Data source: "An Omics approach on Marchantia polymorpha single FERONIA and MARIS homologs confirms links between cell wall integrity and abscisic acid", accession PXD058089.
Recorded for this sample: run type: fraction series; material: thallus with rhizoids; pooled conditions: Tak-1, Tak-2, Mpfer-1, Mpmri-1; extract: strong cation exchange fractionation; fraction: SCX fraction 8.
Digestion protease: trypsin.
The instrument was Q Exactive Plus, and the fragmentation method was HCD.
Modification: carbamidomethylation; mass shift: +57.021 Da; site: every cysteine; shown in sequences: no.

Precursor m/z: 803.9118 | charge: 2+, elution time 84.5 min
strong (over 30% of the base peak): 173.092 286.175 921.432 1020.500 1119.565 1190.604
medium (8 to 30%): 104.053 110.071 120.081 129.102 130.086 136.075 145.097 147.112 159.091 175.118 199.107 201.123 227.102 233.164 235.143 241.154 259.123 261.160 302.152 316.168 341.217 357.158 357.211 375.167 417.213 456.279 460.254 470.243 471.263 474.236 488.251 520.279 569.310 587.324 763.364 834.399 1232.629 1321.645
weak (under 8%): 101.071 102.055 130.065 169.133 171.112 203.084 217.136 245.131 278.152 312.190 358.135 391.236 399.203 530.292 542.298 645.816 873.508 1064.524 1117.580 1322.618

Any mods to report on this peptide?
No reportable modification.

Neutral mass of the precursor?
Using (m/z − 1.00728) × 2, the mass is 1605.809 Da.

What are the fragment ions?
1020.500 y9; 921.432 y8; 286.175 b3; 1119.565 y10; 1190.604 y11; 173.092 b2; 834.399 y7; 1321.645 y12; 488.251 b5; 587.324 b6; 129.102 y1-H2O; 147.112 y1; 470.243 b5-H2O; 763.364 y6; 569.310 b6-H2O; 316.168 ALM internal; 145.097 a2; 417.213 b4; 520.279 y4; 357.211 AVVS internal; 302.152 MAV internal; 130.086 y1-NH3; 104.053 immonium M; 460.254 a5; 203.084 MA internal; 217.136 LM-CO internal; 278.152 y2; 391.236 y3; 399.203 b4-H2O; 102.055 immonium E; 245.131 LM internal; 171.112 AV internal

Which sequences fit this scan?
TALMAVVSANEELMK
Confidence: near certain

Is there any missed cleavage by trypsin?
There are none.

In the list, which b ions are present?
b2, b3, b4, b5 and b6.

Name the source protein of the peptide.
ABC transporter domain-containing protein (AXG93_4343s1270, A0A176VU79), residues 243 to 257.

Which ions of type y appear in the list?
y1, y2, y3, y4, y6, y7, y8, y9, y10, y11 and y12.